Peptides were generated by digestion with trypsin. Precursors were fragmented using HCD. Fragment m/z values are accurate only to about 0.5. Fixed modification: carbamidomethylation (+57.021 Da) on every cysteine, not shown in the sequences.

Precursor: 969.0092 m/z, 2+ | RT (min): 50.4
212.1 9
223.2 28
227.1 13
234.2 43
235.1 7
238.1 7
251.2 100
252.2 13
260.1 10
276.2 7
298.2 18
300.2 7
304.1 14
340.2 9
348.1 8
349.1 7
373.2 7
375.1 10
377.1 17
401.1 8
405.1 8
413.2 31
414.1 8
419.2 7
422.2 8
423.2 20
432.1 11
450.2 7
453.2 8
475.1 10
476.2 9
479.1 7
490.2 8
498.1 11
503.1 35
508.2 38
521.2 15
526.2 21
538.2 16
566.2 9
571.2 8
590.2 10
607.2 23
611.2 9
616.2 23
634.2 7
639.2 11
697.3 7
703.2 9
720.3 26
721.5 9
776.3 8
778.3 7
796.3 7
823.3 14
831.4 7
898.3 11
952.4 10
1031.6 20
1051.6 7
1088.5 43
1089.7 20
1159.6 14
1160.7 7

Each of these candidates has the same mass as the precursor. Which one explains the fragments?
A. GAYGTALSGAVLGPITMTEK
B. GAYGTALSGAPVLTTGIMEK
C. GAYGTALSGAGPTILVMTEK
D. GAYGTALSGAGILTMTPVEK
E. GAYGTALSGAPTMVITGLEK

Option C.

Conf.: very high
Marked peaks:
  276.2 y2
  349.1 b4
  377.1 y3
  422.2 a5
  432.1 b5-H2O
  450.2 b5
  490.2 y4-H2O
  503.1 b6-H2O
  508.2 y4
  521.2 b6
  571.2 y11-H2O^2
  590.2 y5-NH3
  607.2 y5
  616.2 b7-H2O
  634.2 b7
  703.2 b8-H2O
  720.3 y6
  778.3 b9
  831.4 b10-H2O
  1031.6 y9
  1088.5 y10
  1089.7 y10 13C
  1159.6 y11
  1160.7 y11 13C